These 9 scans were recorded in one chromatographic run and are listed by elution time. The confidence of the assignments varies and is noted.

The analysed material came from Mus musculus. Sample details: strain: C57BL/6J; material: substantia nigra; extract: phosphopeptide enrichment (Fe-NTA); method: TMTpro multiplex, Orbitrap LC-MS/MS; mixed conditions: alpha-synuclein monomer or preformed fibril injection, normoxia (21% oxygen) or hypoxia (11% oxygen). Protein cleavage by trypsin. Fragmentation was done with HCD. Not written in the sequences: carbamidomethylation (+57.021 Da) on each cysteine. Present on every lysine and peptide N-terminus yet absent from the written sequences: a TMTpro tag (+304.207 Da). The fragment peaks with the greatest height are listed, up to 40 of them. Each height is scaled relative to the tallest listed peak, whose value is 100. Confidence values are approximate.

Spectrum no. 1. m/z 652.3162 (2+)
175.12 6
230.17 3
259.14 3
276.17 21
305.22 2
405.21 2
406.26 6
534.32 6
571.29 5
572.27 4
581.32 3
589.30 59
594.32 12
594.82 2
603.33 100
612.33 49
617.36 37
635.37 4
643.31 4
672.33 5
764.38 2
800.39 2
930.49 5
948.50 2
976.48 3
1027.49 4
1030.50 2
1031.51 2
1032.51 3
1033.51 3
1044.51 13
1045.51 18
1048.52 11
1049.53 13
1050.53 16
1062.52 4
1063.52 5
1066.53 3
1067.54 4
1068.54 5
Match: TQT(+79.97)PSETR
Match confidence: confident, 98%
Molecular formula: C44[13C]7H88N13[15N]2O22P | Mass error: +2.8 ppm | Protein's organism: Mus musculus
Marked peaks: 175.12 is y1, 259.14 is y2-NH3, 276.17 is y2, 305.22 is cleaved tag, 405.21 is y3, 406.26 is b1, 534.32 is b2, 571.29 is y5-H2O, 572.27 is y5-NH3, 589.30 is y5, 603.33 is parent-H3PO4++, 617.36 is b3-H3PO4, 643.31 is parent-H2O++, 672.33 is y6-H3PO4, 800.39 is y7-H3PO4, 930.49 is b6-H3PO4

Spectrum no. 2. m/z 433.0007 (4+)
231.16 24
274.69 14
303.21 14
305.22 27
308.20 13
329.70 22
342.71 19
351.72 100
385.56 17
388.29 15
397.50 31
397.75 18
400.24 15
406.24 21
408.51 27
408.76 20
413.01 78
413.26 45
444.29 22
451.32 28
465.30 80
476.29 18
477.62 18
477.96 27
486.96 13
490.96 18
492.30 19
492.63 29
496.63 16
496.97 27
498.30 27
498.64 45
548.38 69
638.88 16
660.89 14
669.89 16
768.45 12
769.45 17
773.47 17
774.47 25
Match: RATS(+79.97)PQRPK
Match confidence: likely, 75%
Alternatives: RAT(+79.97)SPQRPK (unlikely, 20%)
Protein's organism: Mus musculus
Marked peaks, assuming the first: 231.16 is b1++, 274.69 is y2++, 305.22 is cleaved tag, 308.20 is b3-H2O++, 351.72 is b4-H3PO4++, 400.24 is b5-H3PO4++, 408.51 is parent-H3PO4++++, 408.76 is parent-H3PO4++++ isotope, 451.32 is y1, 465.30 is y5++, 548.38 is y2

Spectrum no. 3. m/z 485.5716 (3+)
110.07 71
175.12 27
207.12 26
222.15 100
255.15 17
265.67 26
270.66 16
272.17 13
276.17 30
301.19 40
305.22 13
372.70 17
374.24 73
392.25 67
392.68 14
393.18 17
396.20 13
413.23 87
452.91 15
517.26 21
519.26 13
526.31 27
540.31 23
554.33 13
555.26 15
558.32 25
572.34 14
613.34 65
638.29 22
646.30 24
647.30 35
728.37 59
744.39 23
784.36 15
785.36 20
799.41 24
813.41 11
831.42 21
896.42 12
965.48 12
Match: SPS(+79.97)ADSIHTR
Match confidence: likely, 75%
Alternatives: S(+79.97)PSADSIHTR (unlikely, 25%)
Protein's organism: Mus musculus
Marked peaks, assuming the first: 110.07 is immonium H, 175.12 is y1, 207.12 is y3++, 255.15 is y4-NH3++, 276.17 is y2, 305.22 is cleaved tag, 392.25 is b1, 396.20 is y3-NH3, 413.23 is y3, 526.31 is y4, 558.32 is b3-H3PO4, 613.34 is y5, 638.29 is b3-H2O, 728.37 is y6, 744.39 is b5-H3PO4, 799.41 is y7, 831.42 is b6-H3PO4, 965.48 is y9-H3PO4

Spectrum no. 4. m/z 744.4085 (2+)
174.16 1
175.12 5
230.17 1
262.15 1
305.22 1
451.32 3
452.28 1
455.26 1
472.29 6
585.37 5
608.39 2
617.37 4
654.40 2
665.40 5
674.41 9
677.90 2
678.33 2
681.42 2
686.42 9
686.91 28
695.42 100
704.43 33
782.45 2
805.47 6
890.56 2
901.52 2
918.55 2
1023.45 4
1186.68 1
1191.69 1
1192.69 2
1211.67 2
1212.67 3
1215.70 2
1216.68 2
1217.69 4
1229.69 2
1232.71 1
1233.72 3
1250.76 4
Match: FRQS(+79.97)LPLSR
Match confidence: confident, 99%
Molecular formula: C57[13C]7H108N17[15N]2O19P | Mass error: +2.9 ppm | Protein's organism: Mus musculus
Marked peaks: 175.12 is y1, 262.15 is y2, 305.22 is cleaved tag, 452.28 is b1, 455.26 is y4-NH3, 472.29 is y4, 585.37 is y5, 608.39 is b2, 654.40 is y6-H3PO4, 695.42 is parent-H3PO4++, 782.45 is y7-H3PO4, 805.47 is b4-H3PO4, 918.55 is b5-H3PO4

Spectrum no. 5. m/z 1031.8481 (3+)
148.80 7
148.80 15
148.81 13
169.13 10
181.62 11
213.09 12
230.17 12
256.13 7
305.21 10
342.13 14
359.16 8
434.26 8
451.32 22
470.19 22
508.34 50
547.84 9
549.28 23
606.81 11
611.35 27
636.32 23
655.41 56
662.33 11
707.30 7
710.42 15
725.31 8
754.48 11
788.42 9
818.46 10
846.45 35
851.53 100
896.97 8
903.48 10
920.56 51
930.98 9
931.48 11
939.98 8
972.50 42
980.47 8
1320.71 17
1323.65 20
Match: LKEDS(+79.97)EAESTES(+79.97)VPLVCK
Match confidence: unlikely, 25%
Alternatives: LKEDS(+79.97)EAES(+79.97)TESVPLVCK (unlikely, 25%); LKEDSEAES(+79.97)TES(+79.97)VPLVCK (unlikely, 15%); LKEDS(+79.97)EAEST(+79.97)ESVPLVCK (unlikely, 10%)
Marked peaks, assuming the first: 305.21 is cleaved tag, 451.32 is y1, 547.84 is b4++, 611.35 is y2, 710.42 is y3, 920.56 is y5

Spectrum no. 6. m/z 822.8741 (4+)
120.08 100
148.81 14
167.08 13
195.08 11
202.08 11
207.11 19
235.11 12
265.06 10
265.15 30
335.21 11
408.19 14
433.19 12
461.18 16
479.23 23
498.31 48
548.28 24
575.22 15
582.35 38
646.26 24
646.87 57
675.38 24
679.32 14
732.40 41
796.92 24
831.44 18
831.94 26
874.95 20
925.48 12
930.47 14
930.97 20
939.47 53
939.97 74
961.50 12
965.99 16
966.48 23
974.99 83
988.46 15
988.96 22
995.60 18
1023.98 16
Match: EKEPAEGNES(+79.97)SEAPS(+79.97)PVNAMNSFV
Match confidence: possible, 60%
Alternatives: EKEPAEGNES(+79.97)SEAPSPVNAMNS(+79.97)FV (unlikely, 20%); EKEPAEGNESS(+79.97)EAPS(+79.97)PVNAMNSFV (unlikely, 10%)
Protein's organism: Mus musculus
Marked peaks, assuming the first: 120.08 is immonium F, 202.08 is int NS, 207.11 is int SF-CO, 235.11 is int SF, 265.06 is int PS(+79.97), 265.15 is y2, 461.18 is int PS(+79.97)PV, 498.31 is b3++, 575.22 is int PS(+79.97)PVN, 582.35 is b5++, 646.26 is int PS(+79.97)PVNA, 646.87 is b6++, 675.38 is b7++, 732.40 is b8++, 796.92 is b9++, 831.44 is b10-H3PO4++, 831.94 is b10-H3PO4++ isotope, 874.95 is b11-H3PO4++, 939.47 is b12-H3PO4++, 939.97 is b12-H3PO4++ isotope, 974.99 is b13-H3PO4++, 988.46 is b12++, 988.96 is b12++ isotope, 995.60 is b3, 1023.98 is b13++

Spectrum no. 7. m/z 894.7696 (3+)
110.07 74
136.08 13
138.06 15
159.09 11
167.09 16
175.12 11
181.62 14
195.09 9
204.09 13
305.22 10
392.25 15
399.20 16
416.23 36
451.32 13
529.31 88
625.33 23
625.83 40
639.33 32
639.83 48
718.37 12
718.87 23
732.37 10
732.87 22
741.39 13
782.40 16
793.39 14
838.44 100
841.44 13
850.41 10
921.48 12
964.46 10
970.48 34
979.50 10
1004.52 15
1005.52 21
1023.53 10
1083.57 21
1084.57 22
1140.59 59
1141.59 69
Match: SFGSGTELGHWVTT(+79.97)PPDIPGSR
Match confidence: probable, 95%
Molecular formula: C110[13C]7H178N29[15N]2O39P | Mass error: +2.2 ppm | Protein's organism: Mus musculus
Marked peaks: 110.07 is immonium H, 159.09 is immonium W, 167.09 is int GH-CO, 175.12 is y1, 195.09 is int GH, 305.22 is cleaved tag, 392.25 is b1, 399.20 is y4-NH3, 416.23 is y4, 529.31 is y5, 639.33 is b10++, 639.83 is b10++ isotope, 732.37 is b11++, 741.39 is y7, 838.44 is y8, 841.44 is b6, 921.48 is y9-H3PO4, 970.48 is b7, 1083.57 is b8, 1084.57 is b8 isotope, 1140.59 is b9, 1141.59 is b9 isotope

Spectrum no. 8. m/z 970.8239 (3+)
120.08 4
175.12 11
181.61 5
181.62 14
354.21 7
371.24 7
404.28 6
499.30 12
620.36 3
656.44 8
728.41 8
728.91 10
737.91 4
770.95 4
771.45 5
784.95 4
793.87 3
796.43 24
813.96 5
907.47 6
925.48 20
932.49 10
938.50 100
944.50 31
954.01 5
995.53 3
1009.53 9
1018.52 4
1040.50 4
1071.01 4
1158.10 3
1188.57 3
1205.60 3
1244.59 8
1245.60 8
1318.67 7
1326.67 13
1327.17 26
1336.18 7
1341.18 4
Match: VLRPPGGGSNFS(+79.97)LGFDEPAEQPVR
Match confidence: likely, 80%
Alternatives: VLRPPGGGS(+79.97)NFSLGFDEPAEQPVR (unlikely, 5%)
Protein's organism: Mus musculus
Marked peaks, assuming the first: 120.08 is immonium F, 175.12 is y1, 354.21 is y3-NH3, 371.24 is y3, 404.28 is b1, 499.30 is y4, 620.36 is b10++, 656.44 is b3-NH3, 728.41 is b12-H3PO4++, 728.91 is b12-H3PO4++ isotope, 784.95 is b13-H3PO4++, 796.43 is y7, 907.47 is y8-H2O, 925.48 is y8, 944.50 is b16-H3PO4++, 1040.50 is y9, 1244.59 is y11, 1245.60 is y11 isotope

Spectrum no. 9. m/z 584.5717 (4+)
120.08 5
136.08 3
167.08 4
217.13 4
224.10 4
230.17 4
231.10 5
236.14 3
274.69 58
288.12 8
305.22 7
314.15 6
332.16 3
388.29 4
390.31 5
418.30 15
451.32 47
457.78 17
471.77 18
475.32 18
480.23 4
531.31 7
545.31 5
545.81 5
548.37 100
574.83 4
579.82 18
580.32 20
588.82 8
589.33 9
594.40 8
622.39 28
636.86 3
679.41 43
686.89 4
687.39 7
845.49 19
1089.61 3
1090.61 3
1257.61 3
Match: IGFGPS(+79.97)PFSLTEGLPK
Match confidence: confident, 99%
Molecular formula: C94[13C]14H170N19[15N]4O31P | Mass error: +2.4 ppm | Protein's organism: Mus musculus
Marked peaks: 120.08 is immonium F, 231.10 is int TE, 274.69 is y2++, 288.12 is int TEG, 305.22 is cleaved tag, 314.15 is int PFS-H2O, 332.16 is int PFS, 390.31 is a1, 418.30 is b1, 451.32 is y1, 475.32 is b2, 548.37 is y2, 580.32 is parent-NH3++++, 594.40 is a3, 622.39 is b3, 679.41 is b4, 845.49 is b6-H3PO4, 1089.61 is b8-H3PO4, 1090.61 is b8-H3PO4 isotope